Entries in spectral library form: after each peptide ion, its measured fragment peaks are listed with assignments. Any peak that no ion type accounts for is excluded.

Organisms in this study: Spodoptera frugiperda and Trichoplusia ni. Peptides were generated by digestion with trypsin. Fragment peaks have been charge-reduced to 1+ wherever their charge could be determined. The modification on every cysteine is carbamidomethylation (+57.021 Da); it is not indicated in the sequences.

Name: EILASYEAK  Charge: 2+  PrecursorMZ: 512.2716
[
129.103 <6.0> [y1-H2O]
136.076 <6.5> [imm. Y]
147.113 <6.2> [y1]
157.134 <6.1> [internal LA-CO]
185.129 <7.4> [internal LA]
215.139 <80.0> [a2]
218.150 <22.2> [y2]
223.108 <4.7> [internal SY-CO]
225.123 <10.0> [b2-H2O]
243.134 <22.3> [b2]
251.104 <5.0> [internal SY]
293.114 <4.4> [internal YE]
329.182 <9.4> [y3-H2O]
338.209 <17.1> [b3-H2O]
347.193 <9.3> [y3]
380.143 <7.6> [internal SYE]
409.245 <2.0> [b4-H2O]
451.181 <10.5> [internal ASYE]
510.256 <14.3> [y4]
597.289 <70.4> [y5]
650.311 <7.0> [y6-H2O]
668.326 <100.0> [y6]
763.396 <2.1> [y7-H2O]
781.411 <83.2> [y7]
]
Posterior probability: 0.99

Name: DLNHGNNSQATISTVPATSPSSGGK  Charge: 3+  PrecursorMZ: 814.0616
[
169.097 <1.7> [internal PA]
195.088 <2.0> [internal HG]
436.219 <2.0> [y10-NH3++]
444.724 <5.9> [y10++]
482.206 <4.2> [b9-NH3++]
490.712 <1.9> [b9++]
526.234 <5.8> [b10++]
532.274 <22.5> [y6]
576.757 <4.6> [b11++]
619.305 <6.2> [y7]
720.347 <9.0> [y8]
765.329 <3.6> [b7]
791.388 <2.1> [y9]
852.358 <1.8> [b8]
870.435 <2.4> [y10-H2O]
888.443 <100.0> [y10]
962.421 <2.0> [b9-H2O]
980.414 <4.6> [b9]
987.515 <1.7> [y11]
1051.462 <8.1> [b10]
1088.564 <2.0> [y12]
1134.494 <49.6> [b11-H2O]
1152.502 <14.7> [b11]
1175.597 <6.6> [y13]
1247.579 <5.8> [b12-H2O]
1265.603 <3.3> [b12]
1334.606 <1.7> [b13-H2O]
1435.654 <4.9> [b14-H2O]
]
Posterior probability: 0.99

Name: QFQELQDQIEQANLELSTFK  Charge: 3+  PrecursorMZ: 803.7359
[
120.081 <11.0> [imm. F]
216.097 <11.6> [internal QD-CO]
240.098 <24.7> [internal QE-H2O]
243.134 <18.7> [internal EL]
244.093 <44.9> [internal QD]
258.109 <40.2> [internal QE]
276.136 <17.0> [b2]
294.181 <25.4> [y2]
357.177 <19.2> [internal LQD]
372.152 <17.9> [internal QDQ]
387.167 <26.8> [b3-NH3]
482.261 <44.3> [y4]
515.224 <28.3> [b4-H2O]
516.211 <62.8> [b4-NH3]
533.234 <35.9> [b4]
595.348 <65.2> [y5]
628.313 <22.1> [b5-H2O]
629.297 <30.6> [b5-NH3]
646.320 <34.6> [b5]
724.394 <51.2> [y6]
756.367 <10.0> [b6-H2O]
757.365 <10.3> [b6-NH3]
774.382 <28.6> [b6]
837.474 <27.1> [y7]
889.405 <26.5> [b7]
951.519 <100.0> [y8]
999.450 <48.3> [b8-H2O]
1017.468 <37.5> [b8]
1022.548 <64.6> [y9]
1113.538 <10.5> [b9-NH3]
1133.581 <28.7> [y10-NH3]
1150.611 <60.8> [y10]
1261.647 <11.1> [y11-H2O]
1262.635 <19.7> [y11-NH3]
1279.664 <63.7> [y11]
1392.734 <14.3> [y12]
]
Posterior probability: 0.99

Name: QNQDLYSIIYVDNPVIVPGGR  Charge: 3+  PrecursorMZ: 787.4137
[
136.076 <30.2> [imm. Y]
169.133 <9.2> [internal PV-CO]
197.128 <7.2> [internal PV]
212.103 <12.7> [internal NP]
243.109 <6.8> [b2]
277.154 <8.0> [internal LY]
310.212 <7.3> [internal PVI]
369.189 <10.1> [y4-NH3]
378.168 <7.2> [internal YVD]
386.215 <73.2> [y4]
469.168 <26.6> [b4-NH3]
485.282 <36.1> [y5]
582.251 <10.4> [b5-NH3]
598.369 <51.0> [y6]
697.436 <23.7> [y7]
762.339 <6.9> [b6]
794.487 <100.0> [y8]
831.360 <37.9> [b7-H2O]
849.370 <11.1> [b7]
908.530 <43.1> [y9]
944.448 <19.1> [b8-H2O]
945.439 <10.2> [b8-NH3]
962.462 <20.4> [b8]
1006.535 <8.1> [y10-NH3]
1023.564 <34.2> [y10]
1057.524 <11.7> [b9-H2O]
1075.540 <17.2> [b9]
1268.664 <9.4> [y12-NH3]
1285.703 <17.7> [y12]
]
Posterior probability: 0.99